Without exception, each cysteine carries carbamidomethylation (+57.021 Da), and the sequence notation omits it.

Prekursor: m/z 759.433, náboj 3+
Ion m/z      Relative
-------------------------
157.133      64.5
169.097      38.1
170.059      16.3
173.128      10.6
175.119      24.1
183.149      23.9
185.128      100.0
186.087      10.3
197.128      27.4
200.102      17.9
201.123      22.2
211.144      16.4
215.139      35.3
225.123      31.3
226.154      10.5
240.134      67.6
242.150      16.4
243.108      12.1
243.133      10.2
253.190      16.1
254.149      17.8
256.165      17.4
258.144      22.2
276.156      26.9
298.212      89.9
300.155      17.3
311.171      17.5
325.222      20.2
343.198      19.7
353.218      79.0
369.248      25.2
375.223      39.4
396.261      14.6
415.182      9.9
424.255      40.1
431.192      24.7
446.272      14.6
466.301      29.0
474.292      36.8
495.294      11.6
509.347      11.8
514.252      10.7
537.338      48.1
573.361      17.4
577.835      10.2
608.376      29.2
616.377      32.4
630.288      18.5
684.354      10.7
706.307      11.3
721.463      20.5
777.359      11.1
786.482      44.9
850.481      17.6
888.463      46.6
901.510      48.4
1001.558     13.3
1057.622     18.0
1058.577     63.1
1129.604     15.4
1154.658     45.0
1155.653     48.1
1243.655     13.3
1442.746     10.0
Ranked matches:
1. ALIAPAALIAQNAGIEGEVVVEK (99%)
Mods: none
Calculated monoisotopic mass: 2275.2787 Da
Share of listed intensity explained: 63%
Measured neutral mass: 2275.277 Da
Fragment assignments: 157.133 [a2], 169.097 [AP internal], 185.128 [b2], 186.087 [NA internal], 200.102 [AQ internal], 215.139 [IE-CO internal], 225.123 [IE-H2O internal], 240.134 [APA internal], 242.150 [AGI internal], 243.108 [QN internal], 243.133 [IE internal], 256.165 [AAL internal], 258.144 [y2-H2O], 276.156 [y2], 298.212 [b3], 300.155 [GIE internal], 311.171 [APAA internal], 353.218 [IAPA internal], 369.248 [b4], 375.223 [y3], 415.182 [EGEV internal], 466.301 [b5], 474.292 [y4], 509.347 [a6], 537.338 [b6], 573.361 [y5], 608.376 [b7], 721.463 [b8], 888.463 [y8], 1001.558 [y9], 1058.577 [y10], 1129.604 [y11], 1243.655 [y12], 1442.746 [y14]

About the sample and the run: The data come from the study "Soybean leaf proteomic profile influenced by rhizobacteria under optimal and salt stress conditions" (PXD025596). The sample is from Glycine max. Cleaved with trypsin. Data acquired on Q Exactive HF.